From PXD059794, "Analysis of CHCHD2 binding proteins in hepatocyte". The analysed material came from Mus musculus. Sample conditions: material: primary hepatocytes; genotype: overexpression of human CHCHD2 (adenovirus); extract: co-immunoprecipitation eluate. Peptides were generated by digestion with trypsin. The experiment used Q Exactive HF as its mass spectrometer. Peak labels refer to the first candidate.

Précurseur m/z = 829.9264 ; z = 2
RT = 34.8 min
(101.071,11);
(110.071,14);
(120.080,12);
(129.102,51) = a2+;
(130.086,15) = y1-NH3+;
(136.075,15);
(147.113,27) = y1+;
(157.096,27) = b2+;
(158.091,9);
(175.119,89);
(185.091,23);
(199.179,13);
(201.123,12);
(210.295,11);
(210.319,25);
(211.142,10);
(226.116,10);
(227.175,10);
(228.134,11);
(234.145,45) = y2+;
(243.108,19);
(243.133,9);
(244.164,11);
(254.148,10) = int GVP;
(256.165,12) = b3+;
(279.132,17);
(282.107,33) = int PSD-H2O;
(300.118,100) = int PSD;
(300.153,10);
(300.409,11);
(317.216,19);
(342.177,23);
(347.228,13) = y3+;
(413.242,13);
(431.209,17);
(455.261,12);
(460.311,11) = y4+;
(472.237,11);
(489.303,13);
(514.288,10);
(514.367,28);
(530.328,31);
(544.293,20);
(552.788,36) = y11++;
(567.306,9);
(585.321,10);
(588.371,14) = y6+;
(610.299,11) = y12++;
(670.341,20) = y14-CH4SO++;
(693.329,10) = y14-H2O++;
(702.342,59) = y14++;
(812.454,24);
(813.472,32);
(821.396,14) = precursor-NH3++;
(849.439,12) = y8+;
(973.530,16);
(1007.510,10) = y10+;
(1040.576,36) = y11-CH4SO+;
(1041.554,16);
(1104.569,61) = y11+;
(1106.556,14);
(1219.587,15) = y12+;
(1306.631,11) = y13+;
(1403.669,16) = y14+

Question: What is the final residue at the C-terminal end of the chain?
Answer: Lysine (K)

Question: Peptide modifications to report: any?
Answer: Yes, specifically oxidation on M11.

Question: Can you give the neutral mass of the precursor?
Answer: It is 1657.838 Da, since (m/z − 1.00728) × 2 gives that value.

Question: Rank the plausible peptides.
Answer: {"VGVPSDPSANM(ox)GALISK": "confident, 99%"}